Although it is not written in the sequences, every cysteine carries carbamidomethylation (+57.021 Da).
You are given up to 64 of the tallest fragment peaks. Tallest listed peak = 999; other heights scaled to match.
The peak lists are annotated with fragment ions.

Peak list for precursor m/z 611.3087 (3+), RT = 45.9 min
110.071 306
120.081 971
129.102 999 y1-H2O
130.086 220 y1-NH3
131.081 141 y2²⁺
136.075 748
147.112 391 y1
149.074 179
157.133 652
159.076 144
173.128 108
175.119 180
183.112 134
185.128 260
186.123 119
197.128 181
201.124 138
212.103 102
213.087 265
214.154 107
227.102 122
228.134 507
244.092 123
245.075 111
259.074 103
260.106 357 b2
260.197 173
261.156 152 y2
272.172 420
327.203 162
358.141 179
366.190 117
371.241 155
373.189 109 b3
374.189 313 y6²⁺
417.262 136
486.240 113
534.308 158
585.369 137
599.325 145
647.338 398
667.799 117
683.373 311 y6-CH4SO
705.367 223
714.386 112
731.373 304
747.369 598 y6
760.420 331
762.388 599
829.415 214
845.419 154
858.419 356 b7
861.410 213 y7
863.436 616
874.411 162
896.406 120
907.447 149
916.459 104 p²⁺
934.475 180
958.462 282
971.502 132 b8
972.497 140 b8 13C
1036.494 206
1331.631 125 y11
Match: MQLKPMEINPEM[+15.9949]LNK [very high, 99%]
Mods: oxidation on M12
Theoretical neutral mass: 1830.9042 Da
Matched intensity: 29%
Cleavages seen: 8 of 14
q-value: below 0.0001
Neutral mass: 1830.904 Da
Order not fixed by the main ion series: M1-Q2, P5-E7, P10-L13
Looks chimeric with: INVYYNEATGGNYVPR [z=3] - 175.119: y1, 228.134: b2, 272.172: y2, 327.203: b3, 371.241: y3, 705.367: y6, 762.388: y7, 863.436: y8, 934.475: y9

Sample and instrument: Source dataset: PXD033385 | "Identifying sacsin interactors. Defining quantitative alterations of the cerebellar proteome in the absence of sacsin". Species in the dataset: Homo sapiens and Mus musculus. The protease used was trypsin. Fragmentation method: HCD.